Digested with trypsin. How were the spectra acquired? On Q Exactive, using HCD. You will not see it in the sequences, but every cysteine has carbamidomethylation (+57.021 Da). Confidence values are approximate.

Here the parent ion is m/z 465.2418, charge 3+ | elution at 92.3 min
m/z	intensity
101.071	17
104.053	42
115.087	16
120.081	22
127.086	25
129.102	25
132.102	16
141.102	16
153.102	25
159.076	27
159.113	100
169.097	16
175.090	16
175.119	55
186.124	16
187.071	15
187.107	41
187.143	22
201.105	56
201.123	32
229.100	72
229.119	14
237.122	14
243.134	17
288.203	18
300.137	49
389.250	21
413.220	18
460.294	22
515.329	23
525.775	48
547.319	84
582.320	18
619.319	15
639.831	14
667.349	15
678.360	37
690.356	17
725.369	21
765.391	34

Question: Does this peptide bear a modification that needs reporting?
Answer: No.

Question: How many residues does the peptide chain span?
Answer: 13 residues in total.

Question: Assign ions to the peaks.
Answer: 175.119 = y1 +R; 288.203 = y2 +I; 389.250 = y3 +T; 547.319 = y5 +SA; 678.360 = y6 +M; 765.391 = y7 +S; 187.107 = b2 +SV; 186.124 = y3-H2O++; 169.097 = b2-H2O; 159.113 = a2; 159.076 = int. SA; 101.071 = immonium Q; 104.053 = immonium M

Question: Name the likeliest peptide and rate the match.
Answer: SVVNQTSMSATIR (near certain)